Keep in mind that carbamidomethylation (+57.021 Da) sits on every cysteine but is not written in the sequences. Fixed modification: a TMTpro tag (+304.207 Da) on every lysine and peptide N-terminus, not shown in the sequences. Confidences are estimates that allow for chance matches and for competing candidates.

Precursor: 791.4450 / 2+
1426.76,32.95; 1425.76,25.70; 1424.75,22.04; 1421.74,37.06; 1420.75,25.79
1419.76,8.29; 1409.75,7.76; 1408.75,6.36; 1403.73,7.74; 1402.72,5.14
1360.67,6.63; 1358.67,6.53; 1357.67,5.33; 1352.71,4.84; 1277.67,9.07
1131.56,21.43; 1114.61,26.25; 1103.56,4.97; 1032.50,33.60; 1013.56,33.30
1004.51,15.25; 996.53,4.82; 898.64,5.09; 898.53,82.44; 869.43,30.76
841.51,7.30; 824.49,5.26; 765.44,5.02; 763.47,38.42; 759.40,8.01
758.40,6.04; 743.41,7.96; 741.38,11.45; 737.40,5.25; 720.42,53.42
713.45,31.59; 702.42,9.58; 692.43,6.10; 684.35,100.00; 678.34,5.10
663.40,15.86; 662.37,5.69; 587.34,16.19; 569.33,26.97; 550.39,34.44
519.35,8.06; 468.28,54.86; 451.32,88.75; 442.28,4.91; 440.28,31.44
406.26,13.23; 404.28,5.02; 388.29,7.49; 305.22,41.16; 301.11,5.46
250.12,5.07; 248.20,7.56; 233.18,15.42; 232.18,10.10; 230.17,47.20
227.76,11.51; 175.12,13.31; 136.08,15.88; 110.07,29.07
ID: YTN[Deamidated]GQYVK
Chance of being right: 99%
Could also be: n/a
Modified residues: deamidation on N3 | Calculated mass: 1580.8696 Da | Matched intensity: 55% | Bonds covered: 7 of 7 | Protein: FK506-binding protein 15 (FKBP15, Q5T1M5) | Location: 85-92 | Neutral mass: 1580.875 Da
Peak annotations: 684.35 is b3, 451.32 is y1, 898.53 is y5, 468.28 is b1, 305.22 is whole tag, 550.39 is y2, 1032.50 is b6, 1013.56 is y6, 713.45 is y3, 440.28 is a1, 869.43 is b5, 569.33 is b2, 1114.61 is y7, 1131.56 is b7, 136.08 is imm. Y, 1004.51 is a6, 741.38 is b4, 841.51 is y4, 301.11 is int(N[Deamidated]GQ), 824.49 is y4-NH3, 1103.56 is a7, 996.53 is y6-NH3

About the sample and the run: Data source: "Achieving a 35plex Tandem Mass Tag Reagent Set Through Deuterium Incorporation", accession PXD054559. The sample material stems from Homo sapiens. Proteolysis was carried out with trypsin. The spectra were recorded with HCD fragmentation.